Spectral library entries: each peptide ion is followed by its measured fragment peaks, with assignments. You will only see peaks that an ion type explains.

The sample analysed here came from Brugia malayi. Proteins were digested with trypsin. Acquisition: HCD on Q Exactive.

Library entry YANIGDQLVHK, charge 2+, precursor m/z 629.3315
101.071 [16] imm Q
110.071 [42] imm H
129.102 [23] y1-18
130.086 [13] y1-17
136.075 [100] imm Y
147.112 [18] y1
207.112 [39] a2
235.106 [23] b2
266.159 [16] y2-18
284.170 [22] y2
301.112 [10] internal-GDQ
349.148 [22] b3
383.237 [6] y3
414.195 [6] internal-IGDQ
444.225 [4] b4-18
496.321 [3] y4
512.280 [9] y9^2
547.799 [4] y10^2
620.820 [4] precursor-17^2
624.379 [4] y5
739.405 [4] y6
778.417 [3] y7-18
796.426 [34] y7
909.510 [8] y8
1023.555 [7] y9
Reliability: almost certain

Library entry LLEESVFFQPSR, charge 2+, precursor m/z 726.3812
101.071 [3] imm Q
102.055 [12] imm E
112.087 [3] imm R-17
120.080 [49] imm F
157.096 [3] internal-PS-28
158.092 [7] y1-17
159.112 [9] internal-SV-28
175.118 [21] y1
185.091 [8] internal-PS
187.107 [5] internal-SV
199.180 [100] a2
215.138 [14] internal-LE-28
227.174 [55] b2
231.097 [9] internal-EE-28
241.081 [14] internal-EE-18
243.133 [17] internal-LE
245.123 [4] y2-17
247.143 [3] internal-VF
259.092 [19] internal-EE
267.148 [8] internal-FF-28
276.133 [8] internal-FQ
295.142 [4] internal-FF
298.138 [10] internal-ESV-18
316.149 [3] internal-ESV
316.165 [3] internal-SVF-18
328.112 [15] internal-EES-18
334.174 [4] internal-SVF
341.191 [3] y3-18
342.176 [19] y3-17
346.123 [7] internal-EES
356.216 [13] b3
359.202 [69] y3
372.174 [7] internal-LEE
469.249 [8] y4-18
470.234 [4] y4-17
485.258 [8] b4
487.260 [28] y4
634.328 [47] y5
671.356 [3] b6
764.371 [3] y6-17
781.395 [87] y6
818.430 [3] b7
880.465 [20] y7
967.495 [47] y8
1096.540 [25] y9
1225.580 [36] y10
Reliability: almost certain

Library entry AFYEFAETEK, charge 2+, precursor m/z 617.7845
102.055 [6] imm E
120.081 [100] imm F
129.102 [9] y1-18
130.086 [9] y1-17
136.075 [69] imm Y
147.112 [9] y1
191.117 [68] a2
201.086 [3] internal-AE
219.112 [25] b2
249.123 [3] internal-EF-28
258.144 [3] y2-18
265.118 [16] internal-YE-28
276.156 [2] y2
277.117 [2] internal-EF
293.112 [17] internal-YE
348.153 [2] internal-EFA
377.202 [10] y3
382.174 [4] b3
440.179 [2] internal-FYE
449.202 [2] internal-FAET
506.245 [2] y4
511.216 [2] b4
577.282 [11] y5
724.348 [24] y6
835.388 [2] y7-18
853.389 [21] y7
1016.454 [29] y8
Reliability: almost certain

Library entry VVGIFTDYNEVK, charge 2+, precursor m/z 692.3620
102.055 [1] imm E
120.081 [37] imm F
129.102 [7] y1-18
130.086 [8] y1-17
136.075 [18] imm Y
143.118 [25] internal-GI-28
147.112 [9] y1
171.112 [5] internal-GI
171.149 [100] a2
199.144 [46] b2
216.097 [2] internal-NE-28
217.081 [2] internal-TD
221.127 [2] internal-FT-28
226.082 [2] internal-NE-18
231.112 [2] internal-FT-18
244.092 [10] internal-NE
246.181 [7] y2
249.122 [5] internal-FT
256.165 [43] b3
270.181 [2] internal-VGI
278.112 [6] internal-YN
318.180 [3] internal-GIF
341.254 [19] a4
343.160 [3] internal-NEV
346.139 [6] internal-FTD-18
357.213 [3] y3-18
364.150 [5] internal-FTD
369.249 [7] b4
407.155 [3] internal-YNE
489.265 [9] y4
508.241 [2] y8^2
522.183 [2] internal-DYNE
642.827 [2] y11^2
652.328 [14] y5
767.353 [8] y6
868.403 [21] y7
1015.470 [49] y8
1128.557 [2] y9
1185.578 [35] y10
Reliability: almost certain

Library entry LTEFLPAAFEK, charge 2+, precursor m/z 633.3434
102.055 [16] imm E
120.081 [74] imm F
129.103 [21] y1-18
130.086 [12] y1-17
141.102 [24] internal-PA-28
147.113 [15] y1
169.097 [49] internal-PA
183.149 [4] internal-LP-28
187.144 [31] a2
191.118 [11] internal-AF-28
197.129 [56] b2-18
203.103 [19] internal-TE-28
211.144 [3] internal-LP
213.087 [10] internal-TE-18
215.139 [25] b2
219.113 [8] internal-AF
231.098 [30] internal-TE
233.165 [10] internal-FL-28
240.134 [65] internal-PAA
249.124 [24] internal-EF-28
258.145 [21] y2-18
259.107 [5] internal-EF-18
261.159 [5] internal-FL
276.155 [11] y2
277.118 [21] internal-EF
282.182 [3] internal-LPA
326.171 [22] b3-18
331.680 [5] y6^2
344.181 [6] b3
348.156 [3] internal-AFE
353.218 [3] internal-LPAA
360.156 [4] internal-TEF-18
372.192 [3] internal-EFL-18
378.166 [12] internal-TEF
387.203 [13] internal-PAAF
390.203 [3] internal-EFL
423.224 [19] y3
463.255 [7] a4
473.239 [3] b4-18
491.250 [12] b4
494.261 [15] y4
516.246 [12] internal-PAAFE
565.298 [6] y5
576.338 [4] a5
576.802 [2] y10^2
586.322 [4] b5-18
604.334 [3] b5
624.338 [6] precursor-18^2
644.339 [3] y6-18
662.351 [100] y6
775.436 [22] y7
922.504 [30] y8
1033.539 [5] y9-18
1051.548 [28] y9
1152.598 [5] y10
Reliability: almost certain